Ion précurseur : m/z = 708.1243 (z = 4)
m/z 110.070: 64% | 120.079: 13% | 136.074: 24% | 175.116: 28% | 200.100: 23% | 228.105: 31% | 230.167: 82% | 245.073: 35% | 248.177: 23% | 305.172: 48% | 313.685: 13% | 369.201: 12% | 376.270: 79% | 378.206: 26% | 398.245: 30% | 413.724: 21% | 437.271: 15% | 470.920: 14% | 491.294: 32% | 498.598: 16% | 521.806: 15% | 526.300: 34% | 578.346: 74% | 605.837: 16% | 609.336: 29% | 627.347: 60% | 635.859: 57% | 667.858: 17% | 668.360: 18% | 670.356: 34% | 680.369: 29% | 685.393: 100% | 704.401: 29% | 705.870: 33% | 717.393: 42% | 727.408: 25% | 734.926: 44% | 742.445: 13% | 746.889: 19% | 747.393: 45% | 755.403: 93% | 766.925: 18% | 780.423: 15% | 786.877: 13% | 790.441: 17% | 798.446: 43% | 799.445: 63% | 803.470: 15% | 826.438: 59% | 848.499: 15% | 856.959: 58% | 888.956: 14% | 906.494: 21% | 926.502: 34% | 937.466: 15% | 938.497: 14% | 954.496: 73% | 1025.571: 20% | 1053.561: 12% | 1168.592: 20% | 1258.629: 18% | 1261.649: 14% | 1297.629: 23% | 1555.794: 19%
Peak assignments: y10-64^2+ 685.393 | b6 755.403 | tag ion 230.167 | y1 376.270 | b8 954.496 | b5 627.347 | b7 826.438 | y13-64^2+ 856.959 | y9-64^2+ 635.859 | b5-18^2+ 305.172 | y11-64^2+ 734.926 | a7 798.446 | y10^2+ 717.393 | int(DE) 245.073 | a8 926.502 | b4 526.300 | y2 491.294 | b3 398.245 | b5-18 609.336 | y4 704.401 | b6^2+ 378.206 | a6 727.408 | b11 1297.629 | int(QA) 200.100 | y14-64^2+ 906.494 | b7^2+ 413.724 | a9 1025.571 | b10 1168.592 | y11^2+ 766.925 | y9^2+ isotope 668.360 | y9^2+ 667.858 | y5 803.470 | b8-17 937.466 | y13^2+ 888.956 | y14^2+ 938.497 | b6-18^2+ 369.201 | b9 1053.561
Ranked matches:
* RLQQTQAQVDEVVDIM[+15.9949]RVNVDK[+229.1629], 99%
Molecular formula: C116[13C]4H206N35[15N]O40S | Precursor error: -11.9 ppm | Matched intensity: 66% | Bond coverage: 15 of 21 | From protein: Vesicle-associated membrane protein 2 (Vamp2, P63044) | Location: 31-52

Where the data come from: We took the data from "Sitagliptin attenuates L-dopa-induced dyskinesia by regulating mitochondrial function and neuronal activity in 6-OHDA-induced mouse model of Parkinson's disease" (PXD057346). Sample from Mus musculus. Digestion enzyme: trypsin. Spectra were recorded on Orbitrap Exploris 240 using HCD fragmentation.